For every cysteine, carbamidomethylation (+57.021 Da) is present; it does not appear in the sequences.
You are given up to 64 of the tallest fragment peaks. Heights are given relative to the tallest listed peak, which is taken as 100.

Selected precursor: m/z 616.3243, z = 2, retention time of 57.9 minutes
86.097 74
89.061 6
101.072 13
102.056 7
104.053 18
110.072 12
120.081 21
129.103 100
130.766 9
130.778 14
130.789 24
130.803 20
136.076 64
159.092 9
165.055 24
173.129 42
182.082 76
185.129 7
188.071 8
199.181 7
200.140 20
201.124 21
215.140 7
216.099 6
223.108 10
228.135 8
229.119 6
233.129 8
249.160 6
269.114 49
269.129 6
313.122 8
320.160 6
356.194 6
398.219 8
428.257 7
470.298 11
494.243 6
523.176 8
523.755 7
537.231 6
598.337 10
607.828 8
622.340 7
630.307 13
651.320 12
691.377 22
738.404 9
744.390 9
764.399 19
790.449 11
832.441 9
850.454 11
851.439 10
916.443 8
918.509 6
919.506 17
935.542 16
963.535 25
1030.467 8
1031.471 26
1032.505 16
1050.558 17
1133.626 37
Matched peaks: 182.08 (y1), 86.10 (Imm-L/I), 136.08 (Imm-Y), 269.11 (y2), 963.54 (b8), 200.14 (b2), 104.05 (Imm-M), 1050.56 (b9), 935.54 (a8), 1032.51 (y8), 470.30 (int KDLI), 850.45 (b7), 851.44 (y7-H2O), 738.40 (y6), 832.44 (b7-H2O), 622.34 (b5), 494.24 (b4)
Best match: AKYMKDLISY (almost certain, 99%)
Elemental formula: C57H90N12O16S | Theoretical neutral mass: 1230.6318 Da | Precursor error: +1.8 ppm | Share of listed intensity explained: 40% | Cleavages seen: 6 of 9 | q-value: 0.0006 | Organism: Homo sapiens | Neutral mass: 1230.634 Da | Stretches of unproven order: A1-K2, Y3-M4, D6-L7

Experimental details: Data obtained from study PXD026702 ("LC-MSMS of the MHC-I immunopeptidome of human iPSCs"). Biological source: Homo sapiens. Sample conditions: strain: Fibro-iPSC; material: cells; treatment: interferon gamma; dose: 40 ng/mL; time: 72 hours; extract: MHC class I immunoprecipitation (W6/32). Was there a digestion step? No, the peptides were measured without protease treatment. The mass spectrometer used for acquisition was Q Exactive HF.